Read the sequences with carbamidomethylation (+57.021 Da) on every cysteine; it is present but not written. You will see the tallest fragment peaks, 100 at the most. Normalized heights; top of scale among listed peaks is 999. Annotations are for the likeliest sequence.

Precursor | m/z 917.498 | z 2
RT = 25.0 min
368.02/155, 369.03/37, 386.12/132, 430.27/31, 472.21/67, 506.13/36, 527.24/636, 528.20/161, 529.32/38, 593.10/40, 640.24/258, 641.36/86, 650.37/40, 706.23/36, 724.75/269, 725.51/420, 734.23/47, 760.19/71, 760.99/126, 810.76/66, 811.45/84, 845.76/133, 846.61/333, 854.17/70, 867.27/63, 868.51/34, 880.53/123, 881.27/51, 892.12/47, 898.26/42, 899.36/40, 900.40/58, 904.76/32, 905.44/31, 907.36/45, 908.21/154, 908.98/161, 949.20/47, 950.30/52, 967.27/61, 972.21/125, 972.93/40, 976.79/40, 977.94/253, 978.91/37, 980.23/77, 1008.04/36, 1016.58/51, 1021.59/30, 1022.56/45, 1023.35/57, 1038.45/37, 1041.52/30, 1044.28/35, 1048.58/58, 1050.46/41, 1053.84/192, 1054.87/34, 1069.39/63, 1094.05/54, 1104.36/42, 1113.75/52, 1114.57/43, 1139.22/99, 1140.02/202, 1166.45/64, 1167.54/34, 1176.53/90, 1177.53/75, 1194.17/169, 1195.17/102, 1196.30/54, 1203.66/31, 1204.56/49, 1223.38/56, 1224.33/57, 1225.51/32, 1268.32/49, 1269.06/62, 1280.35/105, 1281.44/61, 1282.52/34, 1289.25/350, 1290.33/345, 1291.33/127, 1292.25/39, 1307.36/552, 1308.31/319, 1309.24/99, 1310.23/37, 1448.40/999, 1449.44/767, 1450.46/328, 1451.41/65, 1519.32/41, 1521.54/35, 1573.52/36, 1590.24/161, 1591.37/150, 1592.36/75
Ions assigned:
y3 430.27
y4 527.24
y5 640.24
y7 867.27
y12 1280.35
y14 1448.40
y14^2+ 724.75
y17^2+ 846.61
b5 386.12
b11 854.17
b12 967.27
b15 1307.36
b5-18 368.02
b8-18 593.10
b14-18 1176.53
p-18^2+ 908.21
b5-18 isotope 369.03
y4 isotope 528.20
y5 isotope 641.36
y12 isotope 1281.44
b15 isotope 1308.31
y14 isotope 1449.44
Interpretation: AAATAPAGGGELNLLPWPK
Probability correct: 99%
Alternatives: none found
Modified residues: none | Chemical formula: C84H132N22O24 | Calculated monoisotopic mass: 1832.9785 Da | Explained intensity: 45% | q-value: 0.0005 | From protein: Acetyltransferase component of pyruvate dehydrogenase complex (aceF, A0A7X2HMK5) | Position in protein: 308-326 | Neutral mass: 1832.981 Da

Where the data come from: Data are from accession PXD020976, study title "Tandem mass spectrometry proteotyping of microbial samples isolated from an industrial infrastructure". The peptides come from proteins digested with trypsin. Acquisition instrument: LTQ Orbitrap. MS2 resolution: low (0.5 m/z tolerance).